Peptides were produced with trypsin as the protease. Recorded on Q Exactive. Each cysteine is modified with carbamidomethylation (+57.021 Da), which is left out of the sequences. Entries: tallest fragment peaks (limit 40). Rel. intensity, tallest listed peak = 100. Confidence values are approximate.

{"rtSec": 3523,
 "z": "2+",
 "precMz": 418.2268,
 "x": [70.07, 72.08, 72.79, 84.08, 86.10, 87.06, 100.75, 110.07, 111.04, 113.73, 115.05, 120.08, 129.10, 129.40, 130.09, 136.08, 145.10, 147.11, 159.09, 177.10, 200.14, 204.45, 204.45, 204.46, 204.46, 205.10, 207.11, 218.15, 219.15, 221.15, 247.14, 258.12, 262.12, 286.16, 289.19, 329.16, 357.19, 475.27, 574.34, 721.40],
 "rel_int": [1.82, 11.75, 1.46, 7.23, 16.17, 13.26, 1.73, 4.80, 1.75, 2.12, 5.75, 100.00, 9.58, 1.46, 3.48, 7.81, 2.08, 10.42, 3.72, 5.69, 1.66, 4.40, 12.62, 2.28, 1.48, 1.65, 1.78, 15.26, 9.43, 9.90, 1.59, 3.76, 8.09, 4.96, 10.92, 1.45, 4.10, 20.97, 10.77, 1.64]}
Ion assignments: 72.08: imm(V), 84.08: imm(K-NH3), 87.06: a2, 115.05: b2, 120.08: imm(F), 129.10: y1-H2O, 130.09: y1-NH3, 147.11: y1, 159.09: imm(W), 177.10: internal GF-CO, 200.14: y2-H2O, 205.10: internal GF, 218.15: y2, 219.15: internal FV-CO, 247.14: internal FV, 258.12: internal WA, 262.12: b3, 286.16: internal VW, 289.19: y3, 329.16: internal WAA, 357.19: internal VWA, 475.27: y4, 574.34: y5, 721.40: y6
Ranked matches:
- GGFVWAAK (prob. 0.99)
Theoretical neutral mass: 834.4388 Da
Backbone bonds with an ion: 6 of 7
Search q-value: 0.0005
Residues whose order the peaks leave open: none